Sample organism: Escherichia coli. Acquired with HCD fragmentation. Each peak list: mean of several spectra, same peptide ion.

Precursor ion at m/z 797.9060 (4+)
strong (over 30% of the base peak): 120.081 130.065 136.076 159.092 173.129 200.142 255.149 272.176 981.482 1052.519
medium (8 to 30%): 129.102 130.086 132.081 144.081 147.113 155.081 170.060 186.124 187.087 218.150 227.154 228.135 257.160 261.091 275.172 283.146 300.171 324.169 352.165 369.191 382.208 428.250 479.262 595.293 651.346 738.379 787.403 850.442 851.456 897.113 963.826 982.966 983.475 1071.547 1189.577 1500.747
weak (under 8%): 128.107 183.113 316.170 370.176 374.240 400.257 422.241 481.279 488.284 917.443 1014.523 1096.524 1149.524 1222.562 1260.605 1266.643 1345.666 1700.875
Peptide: WLSLPGETRPLILC(+57.02)EYAHAMGNSLGGFAK
How sure: very likely, 90%
Mods: carbamidomethylation on C14; Chemical formula: C144H222N38O40S2; Monoisotopic mass: 3187.5947 Da; Intensity explained: 52%; From protein: Beta-galactosidase (lacZ, P00722); Location: 524-552; Taxon: Escherichia coli; Stretches of unproven order: W1-L2, S3-L4, P5-Y16, G21-L24
Fragment assignments: immonium F at 120.081, y1-H2O at 129.102, y1-NH3 at 130.086, immonium Y at 136.076, y1 at 147.113, PG internal at 155.081, immonium W at 159.092, y3++ at 183.113, y2-H2O at 200.142, y2 at 218.150, LGG internal at 228.135, a2 at 272.176, b2 at 300.171, b3-H2O at 369.191, y4 at 422.241, y5 at 479.262, y12++ at 595.293, y9 at 850.442, y9 iso1 at 851.456, y25+++ at 897.113, y27+++ at 963.826, y10 at 981.482, y11 at 1052.519, y12 at 1189.577, y13 at 1260.605